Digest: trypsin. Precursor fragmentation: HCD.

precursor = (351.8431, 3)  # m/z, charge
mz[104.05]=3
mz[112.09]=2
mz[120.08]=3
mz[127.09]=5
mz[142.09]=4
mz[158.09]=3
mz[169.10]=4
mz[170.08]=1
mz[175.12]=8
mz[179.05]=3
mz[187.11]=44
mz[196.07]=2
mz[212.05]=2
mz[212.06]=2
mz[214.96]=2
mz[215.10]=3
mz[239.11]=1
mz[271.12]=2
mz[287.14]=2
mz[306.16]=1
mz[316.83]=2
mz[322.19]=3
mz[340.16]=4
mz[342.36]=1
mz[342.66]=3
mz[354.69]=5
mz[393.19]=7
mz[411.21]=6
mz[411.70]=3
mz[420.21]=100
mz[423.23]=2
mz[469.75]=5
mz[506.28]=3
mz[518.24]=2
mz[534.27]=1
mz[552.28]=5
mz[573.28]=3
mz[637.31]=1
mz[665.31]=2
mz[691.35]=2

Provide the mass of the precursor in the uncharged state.
It is 1052.507 Da, since (m/z − 1.00728) × 3 gives that value.

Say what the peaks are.
104.05: immonium M
112.09: immonium R-17
120.08: immonium F
158.09: y1-17
175.12: y1
187.11: a2
215.10: b2
322.19: y2
354.69: y5^2+
411.21: y6-18^2+
411.70: y6-17^2+
420.21: y6^2+
423.23: y3
469.75: y7^2+
518.24: internal MRET
534.27: y4-18
552.28: y4
691.35: y5-17

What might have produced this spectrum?
DVMRETFR [0.99]

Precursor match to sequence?
Error +0.1 ppm vs. calculated m/z 351.8430.

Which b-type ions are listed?
b2.

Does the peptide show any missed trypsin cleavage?
The count is 1, after R4.

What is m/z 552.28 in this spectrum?
m/z 552.28 is assigned as y4, that is, the last 4 residues (ETFR), charge 1+.